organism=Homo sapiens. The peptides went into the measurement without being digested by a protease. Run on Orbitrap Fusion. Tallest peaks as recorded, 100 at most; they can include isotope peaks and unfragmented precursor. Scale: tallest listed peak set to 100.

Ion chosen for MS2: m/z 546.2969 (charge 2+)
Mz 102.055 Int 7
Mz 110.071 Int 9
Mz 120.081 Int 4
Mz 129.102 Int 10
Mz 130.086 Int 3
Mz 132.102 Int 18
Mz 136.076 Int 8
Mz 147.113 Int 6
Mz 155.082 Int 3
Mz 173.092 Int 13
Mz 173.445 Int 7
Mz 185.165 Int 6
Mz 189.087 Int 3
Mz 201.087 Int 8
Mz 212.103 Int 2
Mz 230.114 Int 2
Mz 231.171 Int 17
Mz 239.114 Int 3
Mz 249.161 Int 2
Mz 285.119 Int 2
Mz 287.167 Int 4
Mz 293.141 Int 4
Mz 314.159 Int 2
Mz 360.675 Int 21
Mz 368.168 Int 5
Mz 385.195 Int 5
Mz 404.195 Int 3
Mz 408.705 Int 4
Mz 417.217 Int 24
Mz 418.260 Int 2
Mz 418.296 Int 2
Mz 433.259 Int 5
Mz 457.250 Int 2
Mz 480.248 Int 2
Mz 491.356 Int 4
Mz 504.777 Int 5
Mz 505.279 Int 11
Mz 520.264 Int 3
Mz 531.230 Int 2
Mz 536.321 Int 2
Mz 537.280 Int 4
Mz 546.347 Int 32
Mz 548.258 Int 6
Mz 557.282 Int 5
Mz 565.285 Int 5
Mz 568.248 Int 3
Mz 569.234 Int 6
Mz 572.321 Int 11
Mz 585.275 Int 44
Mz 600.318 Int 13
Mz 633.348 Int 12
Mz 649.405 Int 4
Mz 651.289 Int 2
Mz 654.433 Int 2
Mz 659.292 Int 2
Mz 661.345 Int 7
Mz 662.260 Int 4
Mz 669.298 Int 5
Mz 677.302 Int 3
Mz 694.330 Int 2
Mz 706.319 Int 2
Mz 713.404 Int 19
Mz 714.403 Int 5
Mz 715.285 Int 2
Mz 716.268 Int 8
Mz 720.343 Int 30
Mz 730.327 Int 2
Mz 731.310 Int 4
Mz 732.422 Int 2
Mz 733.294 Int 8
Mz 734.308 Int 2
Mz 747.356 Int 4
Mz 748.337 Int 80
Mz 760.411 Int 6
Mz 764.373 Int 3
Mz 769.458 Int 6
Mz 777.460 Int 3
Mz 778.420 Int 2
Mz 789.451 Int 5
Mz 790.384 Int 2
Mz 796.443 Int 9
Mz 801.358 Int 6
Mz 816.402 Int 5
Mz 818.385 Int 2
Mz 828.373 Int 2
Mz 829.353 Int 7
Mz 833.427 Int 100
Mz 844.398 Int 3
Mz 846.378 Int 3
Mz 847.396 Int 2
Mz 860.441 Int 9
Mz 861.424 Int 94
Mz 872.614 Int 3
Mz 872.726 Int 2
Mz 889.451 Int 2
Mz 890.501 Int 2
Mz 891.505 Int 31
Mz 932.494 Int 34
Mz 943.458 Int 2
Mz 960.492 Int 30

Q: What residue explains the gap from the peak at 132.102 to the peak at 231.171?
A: The separation is 99.069, consistent with valine (V) at residue mass 99.068.

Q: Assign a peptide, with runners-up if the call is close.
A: AENNRYIVI (confidence 99%)

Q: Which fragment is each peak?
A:
  833.427 a7
  861.424 b7
  748.337 b6
  585.275 b5
  932.494 a8
  891.505 y7
  960.492 b8
  720.343 a6
  132.102 y1
  231.171 y2
  173.092 a2
  136.076 imm. Y
  201.087 b2
  102.055 imm. E
  548.258 internal NNRY
  385.195 internal NNR
  557.282 a5
  433.259 internal RYI
  293.141 b5(2+)
  731.310 b6-17
  568.248 b5-17
  777.460 y6
  844.398 b7-17
  943.458 b8-17
  730.327 b6-18

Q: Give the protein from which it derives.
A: Volume-regulated anion channel subunit LRRC8A (LRRC8A, Q8IWT6), residues 529 to 537.

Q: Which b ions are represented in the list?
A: b2, b5, b6, b7 and b8.

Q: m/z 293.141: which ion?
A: m/z 293.141 is labelled b5(2+), which refers to the first 5 residues (AENNR), charge 2+.